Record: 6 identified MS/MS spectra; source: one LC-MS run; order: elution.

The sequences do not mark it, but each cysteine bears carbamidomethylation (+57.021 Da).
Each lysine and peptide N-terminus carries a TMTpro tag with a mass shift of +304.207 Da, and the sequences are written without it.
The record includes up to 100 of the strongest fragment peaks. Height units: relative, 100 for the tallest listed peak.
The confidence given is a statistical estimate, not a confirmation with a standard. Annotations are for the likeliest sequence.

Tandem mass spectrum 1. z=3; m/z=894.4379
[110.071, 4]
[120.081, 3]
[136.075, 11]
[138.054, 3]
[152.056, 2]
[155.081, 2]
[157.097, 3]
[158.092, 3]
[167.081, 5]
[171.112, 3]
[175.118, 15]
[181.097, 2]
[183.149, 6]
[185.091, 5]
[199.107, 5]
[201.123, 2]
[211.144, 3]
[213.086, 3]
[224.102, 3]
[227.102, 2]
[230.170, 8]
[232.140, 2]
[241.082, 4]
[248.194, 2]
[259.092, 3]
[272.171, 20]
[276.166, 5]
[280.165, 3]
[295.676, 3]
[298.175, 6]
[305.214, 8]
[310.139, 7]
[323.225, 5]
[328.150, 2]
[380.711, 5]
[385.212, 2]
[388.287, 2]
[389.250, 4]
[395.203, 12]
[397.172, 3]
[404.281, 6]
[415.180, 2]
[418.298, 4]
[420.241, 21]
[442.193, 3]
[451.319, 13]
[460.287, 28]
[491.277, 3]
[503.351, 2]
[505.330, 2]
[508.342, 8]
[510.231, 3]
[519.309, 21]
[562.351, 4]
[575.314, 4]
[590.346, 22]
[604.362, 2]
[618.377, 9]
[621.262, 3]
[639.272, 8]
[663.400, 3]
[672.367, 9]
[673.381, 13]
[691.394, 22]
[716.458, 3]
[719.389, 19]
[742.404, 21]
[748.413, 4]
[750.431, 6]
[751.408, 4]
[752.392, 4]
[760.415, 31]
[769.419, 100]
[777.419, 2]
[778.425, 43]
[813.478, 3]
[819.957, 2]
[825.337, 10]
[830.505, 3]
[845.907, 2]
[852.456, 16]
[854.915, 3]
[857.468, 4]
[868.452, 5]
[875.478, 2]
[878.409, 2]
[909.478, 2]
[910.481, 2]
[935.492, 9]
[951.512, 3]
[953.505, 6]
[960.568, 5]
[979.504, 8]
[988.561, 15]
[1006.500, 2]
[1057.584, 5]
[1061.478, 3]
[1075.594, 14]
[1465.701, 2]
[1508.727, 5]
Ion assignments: 175.118 y(1) +R; 276.166 y(2) +T; 389.250 y(3) +L; 460.287 y(4) +A; 575.314 y(5) +D; 672.367 y(6) +P; 769.419 y(7) +P; 385.212 y(7)++; 420.241 b(1) +D; 519.309 b(2) +V; 590.346 b(3) +A; 691.394 b(4) +T; 778.425 b(5) +S; 875.478 b(6) +P; 988.561 b(7) +I; 1075.594 b(8) +S; 158.092 y(1)-NH3; 751.408 y(7)-H2O; 752.392 y(7)-NH3; 852.456 y(8)-H3PO4; 953.505 y(9)-H3PO4; 1508.727 y(14)-H3PO4; 673.381 b(4)-H2O; 760.415 b(5)-H2O; 857.468 b(6)-H2O; 1057.584 b(8)-H2O; 562.351 a(3); 663.400 a(4); 750.431 a(5); 960.568 a(7); 157.097 int. SP-CO; 167.081 int. SP-H2O; 171.112 int. VA; 181.097 int. PT-H2O; 183.149 int. PI-CO; 185.091 int. SP; 199.107 int. PT; 201.123 int. IS; 211.144 int. PI; 213.086 int. PD; 280.165 int. SPI-H2O; 298.175 int. SPI; 310.139 int. PPD; 328.150 int. PTE; 415.180 int. SPTE; 442.193 int. PTEN; 305.214 cleaved tag
What it could be:
1. DVATSPISPTENNTT[Phospho]PPDALTR | fairly confident
Protein match: Serine/threonine-protein kinase PAK 1 (Pak1, O88643)

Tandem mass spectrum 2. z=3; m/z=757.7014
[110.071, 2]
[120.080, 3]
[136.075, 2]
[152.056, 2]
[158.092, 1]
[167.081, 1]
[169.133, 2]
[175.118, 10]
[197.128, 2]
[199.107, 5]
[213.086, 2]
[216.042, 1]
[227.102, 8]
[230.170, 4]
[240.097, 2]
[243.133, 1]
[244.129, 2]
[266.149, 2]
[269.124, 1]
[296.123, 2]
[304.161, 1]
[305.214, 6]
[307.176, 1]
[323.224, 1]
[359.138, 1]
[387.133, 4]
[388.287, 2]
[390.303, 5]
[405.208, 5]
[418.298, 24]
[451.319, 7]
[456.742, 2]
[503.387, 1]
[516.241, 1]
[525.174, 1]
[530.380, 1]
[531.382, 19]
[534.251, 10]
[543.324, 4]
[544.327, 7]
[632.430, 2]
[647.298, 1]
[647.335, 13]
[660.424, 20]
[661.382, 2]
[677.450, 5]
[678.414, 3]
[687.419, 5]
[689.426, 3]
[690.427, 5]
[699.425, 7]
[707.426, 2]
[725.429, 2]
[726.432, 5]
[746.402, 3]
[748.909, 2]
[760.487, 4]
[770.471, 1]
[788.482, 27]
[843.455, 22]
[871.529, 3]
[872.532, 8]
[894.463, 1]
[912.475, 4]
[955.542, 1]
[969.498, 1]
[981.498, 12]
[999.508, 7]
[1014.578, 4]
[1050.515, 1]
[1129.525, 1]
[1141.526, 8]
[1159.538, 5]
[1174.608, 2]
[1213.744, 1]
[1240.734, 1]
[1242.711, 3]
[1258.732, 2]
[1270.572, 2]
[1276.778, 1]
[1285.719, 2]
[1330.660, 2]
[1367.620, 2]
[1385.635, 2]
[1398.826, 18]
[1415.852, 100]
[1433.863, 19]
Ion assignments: 175.118 y(1) +R; 304.161 y(2) +E; 405.208 y(3) +T; 534.251 y(4) +E; 647.335 y(5) +I; 746.402 y(6) +V; 843.455 y(7) +P; 418.298 b(1) +I; 531.382 b(2) +I; 660.424 b(3) +E; 788.482 b(4) +Q; 1014.578 b(6) +PE; 1174.608 b(7) +C; 158.092 y(1)-NH3; 516.241 y(4)-H2O; 912.475 y(8)-H3PO4; 456.742 y(8)-H3PO4++; 999.508 y(9)-H3PO4; 1159.538 y(10)-H3PO4; 1385.635 y(12)-H3PO4; 770.471 b(4)-H2O; 1330.660 b(9)-H3PO4; 390.303 a(1); 503.387 a(2); 632.430 a(3); 760.487 a(4); 387.133 int. PEC; 305.214 cleaved tag
What it could be:
1. IIEQPECSS[Phospho]PVIETER | confident
Protein match: AP-4 complex subunit epsilon-1 (Ap4e1, Q80V94)

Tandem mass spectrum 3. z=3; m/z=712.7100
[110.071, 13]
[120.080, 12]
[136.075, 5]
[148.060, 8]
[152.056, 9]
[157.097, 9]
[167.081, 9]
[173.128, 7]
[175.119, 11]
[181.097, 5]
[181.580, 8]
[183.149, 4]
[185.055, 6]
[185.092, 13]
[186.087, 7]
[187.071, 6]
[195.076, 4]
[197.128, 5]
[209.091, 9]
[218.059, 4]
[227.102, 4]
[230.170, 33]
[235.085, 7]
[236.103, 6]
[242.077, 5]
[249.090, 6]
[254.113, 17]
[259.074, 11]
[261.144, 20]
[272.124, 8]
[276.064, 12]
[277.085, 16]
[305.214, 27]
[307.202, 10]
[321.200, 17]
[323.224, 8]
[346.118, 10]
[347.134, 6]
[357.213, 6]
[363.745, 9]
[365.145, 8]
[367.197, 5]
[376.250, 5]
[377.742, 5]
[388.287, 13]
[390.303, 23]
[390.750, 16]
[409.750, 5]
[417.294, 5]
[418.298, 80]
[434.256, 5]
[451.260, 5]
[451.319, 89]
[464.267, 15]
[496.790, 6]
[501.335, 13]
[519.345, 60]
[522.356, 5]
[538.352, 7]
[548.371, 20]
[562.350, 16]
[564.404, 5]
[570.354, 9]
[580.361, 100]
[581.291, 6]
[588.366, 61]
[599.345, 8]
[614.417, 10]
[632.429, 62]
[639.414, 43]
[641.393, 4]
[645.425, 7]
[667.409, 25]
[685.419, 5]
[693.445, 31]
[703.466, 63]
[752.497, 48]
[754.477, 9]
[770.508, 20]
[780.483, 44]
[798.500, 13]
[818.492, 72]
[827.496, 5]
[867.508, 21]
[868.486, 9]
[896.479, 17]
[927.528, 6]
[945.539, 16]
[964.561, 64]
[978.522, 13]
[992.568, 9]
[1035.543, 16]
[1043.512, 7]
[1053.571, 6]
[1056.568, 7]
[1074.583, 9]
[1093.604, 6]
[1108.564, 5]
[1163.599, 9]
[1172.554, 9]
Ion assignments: 451.319 y(1) +K; 580.361 y(2) +E; 693.445 y(3) +I; 780.483 y(4) +S; 867.508 y(5) +S; 434.256 y(5)++; 964.561 y(6) +P; 1093.604 y(7) +E; 418.298 b(1) +I; 519.345 b(2) +T; 896.479 b(5) +S[Phospho]PL; 1043.512 b(6) +M[Oxidation]; 1172.554 b(7) +E; 562.350 y(2)-H2O; 501.335 b(2)-H2O; 588.366 b(3)-H3PO4; 685.419 b(4)-H3PO4; 798.500 b(5)-H3PO4; 945.539 b(6)-H3PO4; 1074.583 b(7)-H3PO4; 1108.564 b(7)-CH4SO; 390.303 a(1); 868.486 a(5); 157.097 int. PS-CO; 167.081 int. PS-H2O; 185.092 int. PS; 209.091 int. EP-H2O; 227.102 int. EP; 249.090 int. M[Oxidation]E-CO; 254.113 int. PSS-H2O; 259.074 int. M[Oxidation]E-H2O; 272.124 int. PSS; 277.085 int. M[Oxidation]E; 305.214 cleaved tag
What it could be:
1. ITS[Phospho]PLM[Oxidation]EPSSIEK | confident
Protein match: Proteasome subunit alpha type-5 (Psma5, Q9Z2U1)

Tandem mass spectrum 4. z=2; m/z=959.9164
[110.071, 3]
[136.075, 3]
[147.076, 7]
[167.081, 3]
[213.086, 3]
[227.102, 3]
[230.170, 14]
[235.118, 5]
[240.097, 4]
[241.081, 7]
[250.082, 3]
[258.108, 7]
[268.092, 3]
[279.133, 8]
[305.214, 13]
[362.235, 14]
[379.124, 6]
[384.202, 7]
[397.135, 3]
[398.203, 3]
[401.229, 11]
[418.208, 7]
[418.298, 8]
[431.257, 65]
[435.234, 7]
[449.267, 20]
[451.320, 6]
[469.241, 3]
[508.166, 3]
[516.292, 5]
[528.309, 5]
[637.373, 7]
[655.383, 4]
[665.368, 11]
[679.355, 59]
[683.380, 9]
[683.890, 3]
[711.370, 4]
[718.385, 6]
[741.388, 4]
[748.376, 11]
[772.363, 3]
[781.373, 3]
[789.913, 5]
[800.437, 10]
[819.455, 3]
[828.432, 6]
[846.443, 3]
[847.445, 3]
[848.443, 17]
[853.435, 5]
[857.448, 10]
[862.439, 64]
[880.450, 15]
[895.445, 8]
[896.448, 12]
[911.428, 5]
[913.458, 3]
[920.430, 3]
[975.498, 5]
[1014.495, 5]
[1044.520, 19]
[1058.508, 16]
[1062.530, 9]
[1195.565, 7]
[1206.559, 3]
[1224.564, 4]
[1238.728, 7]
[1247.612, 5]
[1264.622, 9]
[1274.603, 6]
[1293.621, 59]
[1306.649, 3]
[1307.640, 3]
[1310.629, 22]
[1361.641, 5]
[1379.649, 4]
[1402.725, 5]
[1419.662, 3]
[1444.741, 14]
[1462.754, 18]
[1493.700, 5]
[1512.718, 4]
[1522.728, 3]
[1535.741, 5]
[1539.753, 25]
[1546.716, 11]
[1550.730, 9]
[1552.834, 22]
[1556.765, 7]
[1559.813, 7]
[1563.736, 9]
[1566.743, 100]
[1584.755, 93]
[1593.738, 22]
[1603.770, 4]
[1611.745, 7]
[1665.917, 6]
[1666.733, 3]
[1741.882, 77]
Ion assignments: 279.133 y(2) +PY; 435.234 y(3) +R; 679.355 y(5) +PF; 362.235 b(1) +G; 418.208 y(3)-NH3; 748.376 y(6)-H3PO4; 895.445 y(7)-H3PO4; 1058.508 y(8)-H3PO4; 1195.565 y(9)-H3PO4; 431.257 b(2)-H3PO4; 528.309 b(3)-H3PO4; 665.368 b(4)-H3PO4; 828.432 b(5)-H3PO4; 975.498 b(6)-H3PO4; 110.071 immonium H; 136.075 immonium Y; 305.214 cleaved tag
What it could be:
1. GS[Phospho]PHYFS[Phospho]PFRPY | confident
Protein match: Serine/arginine-rich splicing factor 9 (Srsf9, Q9D0B0)

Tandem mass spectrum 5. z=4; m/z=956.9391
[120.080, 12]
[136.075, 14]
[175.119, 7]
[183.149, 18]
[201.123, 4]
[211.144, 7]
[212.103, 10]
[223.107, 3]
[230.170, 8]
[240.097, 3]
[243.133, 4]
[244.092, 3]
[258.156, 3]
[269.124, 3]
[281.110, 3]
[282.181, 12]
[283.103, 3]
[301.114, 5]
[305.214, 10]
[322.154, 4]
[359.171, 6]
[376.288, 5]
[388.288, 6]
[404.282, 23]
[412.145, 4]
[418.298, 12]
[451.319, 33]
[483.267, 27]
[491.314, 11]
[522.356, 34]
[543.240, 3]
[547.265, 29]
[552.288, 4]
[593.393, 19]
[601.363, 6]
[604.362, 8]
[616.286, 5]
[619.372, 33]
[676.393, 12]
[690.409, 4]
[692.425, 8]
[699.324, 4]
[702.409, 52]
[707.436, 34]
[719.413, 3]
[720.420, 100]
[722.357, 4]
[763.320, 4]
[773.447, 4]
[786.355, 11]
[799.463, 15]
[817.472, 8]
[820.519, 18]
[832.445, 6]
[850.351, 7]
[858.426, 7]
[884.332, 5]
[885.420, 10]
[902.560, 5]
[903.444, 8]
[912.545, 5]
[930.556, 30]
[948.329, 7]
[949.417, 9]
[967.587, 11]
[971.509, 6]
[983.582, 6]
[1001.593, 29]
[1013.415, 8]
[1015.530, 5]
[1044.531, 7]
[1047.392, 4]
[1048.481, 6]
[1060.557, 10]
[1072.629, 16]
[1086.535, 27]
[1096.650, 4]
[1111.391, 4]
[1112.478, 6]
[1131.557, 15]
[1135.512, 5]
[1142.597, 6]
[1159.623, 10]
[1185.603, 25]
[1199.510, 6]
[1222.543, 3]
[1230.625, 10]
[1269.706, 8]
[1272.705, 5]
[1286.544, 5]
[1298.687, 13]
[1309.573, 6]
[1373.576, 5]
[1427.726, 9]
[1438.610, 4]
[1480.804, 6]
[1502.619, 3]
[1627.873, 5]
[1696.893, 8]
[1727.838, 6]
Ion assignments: 175.119 y(1) +R; 322.154 y(2) +M[Oxidation]; 547.265 y(5) +PGA; 948.329 y(8) +SM[Oxidation]S[Phospho]; 1111.391 y(9) +Y; 404.282 b(1) +V; 491.314 b(2) +S; 619.372 b(3) +Q; 720.420 b(4) +T; 817.472 b(5) +P; 930.556 b(6) +I; 1001.593 b(7) +A; 1072.629 b(8) +A; 258.156 y(2)-CH4SO; 483.267 y(5)-CH4SO; 616.286 y(6)-H3PO4; 763.320 y(7)-H3PO4; 850.351 y(8)-H3PO4; 884.332 y(8)-CH4SO; 1013.415 y(9)-H3PO4; 1047.392 y(9)-CH4SO; 601.363 b(3)-H2O; 702.409 b(4)-H2O; 799.463 b(5)-H2O; 912.545 b(6)-H2O; 983.582 b(7)-H2O; 1269.706 b(11)-H2O; 1480.804 b(13)-H2O; 1627.873 b(14)-H2O; 376.288 a(1); 692.425 a(4); 902.560 a(6); 183.149 int. PI-CO; 201.123 int. SL; 211.144 int. PI; 212.103 int. PN; 243.133 int. LE; 269.124 int. GPN; 282.181 int. PIA; 359.171 int. PNF; 120.080 immonium F; 136.075 immonium Y; 305.214 cleaved tag
What it could be:
1. VSQTPIAAGTGPNFSLSDLESSSYYSM[Oxidation]S[Phospho]PGAM[Oxidation]R | fairly confident
Protein match: Nuclear factor 1 A-type (Nfia, Q02780)

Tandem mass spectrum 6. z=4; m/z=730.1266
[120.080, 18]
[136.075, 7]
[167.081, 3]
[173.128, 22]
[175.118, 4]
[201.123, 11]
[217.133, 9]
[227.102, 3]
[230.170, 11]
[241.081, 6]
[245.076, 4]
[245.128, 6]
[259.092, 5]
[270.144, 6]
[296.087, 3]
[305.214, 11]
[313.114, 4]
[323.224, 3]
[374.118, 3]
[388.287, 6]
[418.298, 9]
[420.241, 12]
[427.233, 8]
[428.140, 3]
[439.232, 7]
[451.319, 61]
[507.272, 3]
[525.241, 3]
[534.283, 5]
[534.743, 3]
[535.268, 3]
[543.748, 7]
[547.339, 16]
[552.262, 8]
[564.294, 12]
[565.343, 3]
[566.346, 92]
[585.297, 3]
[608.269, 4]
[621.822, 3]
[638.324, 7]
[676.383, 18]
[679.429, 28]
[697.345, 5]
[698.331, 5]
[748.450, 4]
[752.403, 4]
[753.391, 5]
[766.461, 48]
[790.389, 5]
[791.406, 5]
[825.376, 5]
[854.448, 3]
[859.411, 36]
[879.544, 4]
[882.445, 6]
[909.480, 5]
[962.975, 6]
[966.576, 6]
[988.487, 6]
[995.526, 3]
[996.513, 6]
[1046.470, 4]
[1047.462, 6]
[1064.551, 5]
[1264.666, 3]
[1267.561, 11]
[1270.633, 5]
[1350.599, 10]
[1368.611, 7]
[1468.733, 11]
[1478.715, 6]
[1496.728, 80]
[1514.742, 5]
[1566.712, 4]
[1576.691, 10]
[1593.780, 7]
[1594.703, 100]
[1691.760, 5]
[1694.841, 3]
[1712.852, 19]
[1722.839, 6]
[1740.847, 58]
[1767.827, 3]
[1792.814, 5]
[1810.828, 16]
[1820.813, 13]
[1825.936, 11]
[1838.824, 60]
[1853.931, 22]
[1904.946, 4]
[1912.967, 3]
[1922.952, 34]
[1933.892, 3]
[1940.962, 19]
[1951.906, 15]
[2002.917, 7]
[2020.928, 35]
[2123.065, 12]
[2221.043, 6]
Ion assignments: 451.319 y(1) +K; 566.346 y(2) +D; 679.429 y(3) +L; 766.461 y(4) +S; 879.544 y(5) +L; 966.576 y(6) +S; 1064.551 y(16)++; 420.241 b(1) +D; 507.272 b(2) +S; 564.294 b(3) +G; 790.389 b(5) +PE; 1267.561 b(9); 1368.611 b(10) +T; 1594.703 b(12) +PE; 1691.760 b(13) +P; 1838.824 b(14) +F; 1951.906 b(15) +L; 748.450 y(4)-H2O; 859.411 b(6)-H3PO4; 585.297 b(9)-H3PO4++; 1270.633 b(10)-H3PO4; 1350.599 b(10)-H2O; 1496.728 b(12)-H3PO4; 1576.691 b(12)-H2O; 1593.780 b(13)-H3PO4; 1740.847 b(14)-H3PO4; 1820.813 b(14)-H2O; 1853.931 b(15)-H3PO4; 1933.892 b(15)-H2O; 1940.962 b(16)-H3PO4; 2020.928 b(16)-H2O; 2221.043 b(18)-H2O; 1566.712 a(12); 1810.828 a(14); 173.128 int. LS-CO; 201.123 int. LS; 217.133 int. PF-CO; 227.102 int. PE; 245.128 int. PF; 638.324 int. PGRTPE; 120.080 immonium F; 305.214 cleaved tag
What it could be:
1. DSGPES[Phospho]PGRTPEPFLSLSLDK | confident
Protein match: Protein prune homolog 2 (Prune2, Q52KR3)

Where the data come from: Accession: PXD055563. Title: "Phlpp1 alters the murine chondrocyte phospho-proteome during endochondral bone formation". Biological source: Mus musculus. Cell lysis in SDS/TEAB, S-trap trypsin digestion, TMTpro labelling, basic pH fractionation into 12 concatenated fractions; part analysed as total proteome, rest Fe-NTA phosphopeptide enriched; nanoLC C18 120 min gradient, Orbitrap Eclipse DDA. The protease here was trypsin.